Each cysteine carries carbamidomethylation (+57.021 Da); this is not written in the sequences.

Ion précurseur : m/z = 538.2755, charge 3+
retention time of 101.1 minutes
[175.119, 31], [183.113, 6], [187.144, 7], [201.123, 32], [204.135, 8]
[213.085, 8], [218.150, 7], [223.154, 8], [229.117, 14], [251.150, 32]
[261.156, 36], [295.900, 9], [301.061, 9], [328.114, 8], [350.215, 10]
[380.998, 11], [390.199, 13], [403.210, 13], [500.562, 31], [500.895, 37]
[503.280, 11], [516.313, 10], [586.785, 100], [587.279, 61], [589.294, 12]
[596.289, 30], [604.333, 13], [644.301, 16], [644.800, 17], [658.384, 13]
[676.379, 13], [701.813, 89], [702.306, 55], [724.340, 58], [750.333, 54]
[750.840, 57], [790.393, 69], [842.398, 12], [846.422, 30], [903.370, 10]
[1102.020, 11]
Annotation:
- 204.14: y(2)
- 261.16: y(3)
- 390.20: y(4)
- 503.28: y(5)
- 604.33: y(6)
- 790.39: y(8)
- 251.15: b(2)
- 350.22: b(3)
- 596.29: b(5)
- 724.34: b(7)
- 403.21: b(8)-H2O^2
- 223.15: a(2)
Sequences that fit:
1. HLVMDAGVGETLEGGK [0.90]
Calculated monoisotopic mass: 1611.7927 Da
Precursor error: +7.4 ppm
Matched intensity: 28%
Protein match: Succinate dehydrogenase cytochrome b556 subunit (sdhC, Q9I3D7)
Position in protein: 91-106
Taxon: Pseudomonas aeruginosa
Precursor neutral mass: 1611.805 Da

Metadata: The biological material was derived from Pseudomonas aeruginosa PAO1. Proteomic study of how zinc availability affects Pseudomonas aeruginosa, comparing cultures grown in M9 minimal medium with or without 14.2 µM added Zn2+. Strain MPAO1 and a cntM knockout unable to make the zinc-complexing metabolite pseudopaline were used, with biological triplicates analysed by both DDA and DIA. Conditions of this sample: material: cells; medium: M9 minimal medium; time: 16 h (mid-log phase). Digestion enzyme: trypsin. Instrument | Q Exactive.